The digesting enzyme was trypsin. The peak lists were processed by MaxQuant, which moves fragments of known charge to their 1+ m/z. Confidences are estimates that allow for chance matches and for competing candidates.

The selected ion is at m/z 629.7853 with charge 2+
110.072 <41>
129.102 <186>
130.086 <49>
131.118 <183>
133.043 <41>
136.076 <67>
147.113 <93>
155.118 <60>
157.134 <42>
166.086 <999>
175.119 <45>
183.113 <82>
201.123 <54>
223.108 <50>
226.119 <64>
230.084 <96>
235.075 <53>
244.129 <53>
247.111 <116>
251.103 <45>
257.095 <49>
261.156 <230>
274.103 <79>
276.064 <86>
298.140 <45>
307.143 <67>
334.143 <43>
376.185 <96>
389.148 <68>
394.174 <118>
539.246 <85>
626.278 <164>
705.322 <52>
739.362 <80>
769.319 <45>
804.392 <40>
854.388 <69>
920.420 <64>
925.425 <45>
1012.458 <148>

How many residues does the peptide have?
Number of residues: 11.

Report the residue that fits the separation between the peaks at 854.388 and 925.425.
Measured gap 71.037 versus residue mass 71.037: a match to alanine (A).

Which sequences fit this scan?
VM[Oxidation]SADISYDNK [0.99]

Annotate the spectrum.
261.156 y2, 129.102 y1-H2O, 626.278 y5, 1012.458 y9, 247.111 b2, 376.185 y3, 147.113 y1, 539.246 y4, 183.113 b2-CH4SO, 739.362 y6, 274.103 int. SAD, 854.388 y7, 136.076 Y immonium, 244.129 y2-NH3, 130.086 y1-NH3, 925.425 y8, 334.143 b3

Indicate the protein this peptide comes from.
U4/U6 small nuclear ribonucleoprotein Prp4 (LOC118278859, A0A9R0E688, Spodoptera frugiperda), residues 522 to 532 (not unique: other genes encoding it, 2).

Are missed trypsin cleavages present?
The peptide contains none.

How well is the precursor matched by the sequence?
Error in ppm: +1.1 (calculated m/z 629.7846).